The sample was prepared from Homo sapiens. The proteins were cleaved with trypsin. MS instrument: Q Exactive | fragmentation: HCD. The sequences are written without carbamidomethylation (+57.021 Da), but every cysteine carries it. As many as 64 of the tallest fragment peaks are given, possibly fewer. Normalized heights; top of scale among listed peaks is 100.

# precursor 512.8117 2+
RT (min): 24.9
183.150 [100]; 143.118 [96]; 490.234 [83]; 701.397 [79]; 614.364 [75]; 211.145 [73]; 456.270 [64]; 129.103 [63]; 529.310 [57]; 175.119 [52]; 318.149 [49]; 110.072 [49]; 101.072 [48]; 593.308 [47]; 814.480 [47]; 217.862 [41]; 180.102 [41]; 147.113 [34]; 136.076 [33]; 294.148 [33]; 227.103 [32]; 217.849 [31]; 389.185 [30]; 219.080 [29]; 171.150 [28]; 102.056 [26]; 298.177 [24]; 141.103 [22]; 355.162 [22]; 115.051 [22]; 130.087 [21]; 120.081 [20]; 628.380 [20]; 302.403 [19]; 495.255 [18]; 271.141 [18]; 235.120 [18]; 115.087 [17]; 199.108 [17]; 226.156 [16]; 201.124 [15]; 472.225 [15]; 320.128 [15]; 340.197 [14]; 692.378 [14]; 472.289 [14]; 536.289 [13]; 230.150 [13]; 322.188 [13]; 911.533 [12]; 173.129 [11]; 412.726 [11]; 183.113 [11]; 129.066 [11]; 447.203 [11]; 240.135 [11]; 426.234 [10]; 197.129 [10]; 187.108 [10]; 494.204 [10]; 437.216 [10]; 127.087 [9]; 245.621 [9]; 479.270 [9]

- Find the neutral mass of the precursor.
  1023.609 Da, from (m/z − 1.00728) × 2.

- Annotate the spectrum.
  147.11 -> y1 | 614.36 -> y4 | 701.40 -> y5 | 814.48 -> y6 | 911.53 -> y7 | 456.27 -> y7²⁺ | 211.15 -> b2 | 129.10 -> y1-H2O | 130.09 -> y1-NH3 | 183.15 -> a2 | 298.18 -> internal PLS | 101.07 -> immonium Q

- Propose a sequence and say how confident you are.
  LPLSPK(gg)QK (near certain)

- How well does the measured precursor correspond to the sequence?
  Theory gives m/z 512.8111; the error is then +1.1 ppm.

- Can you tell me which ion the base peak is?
  For m/z 183.150, the assignment is a2: the first 2 residues (LP), charge 1+, minus CO.

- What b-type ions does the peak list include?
  b2.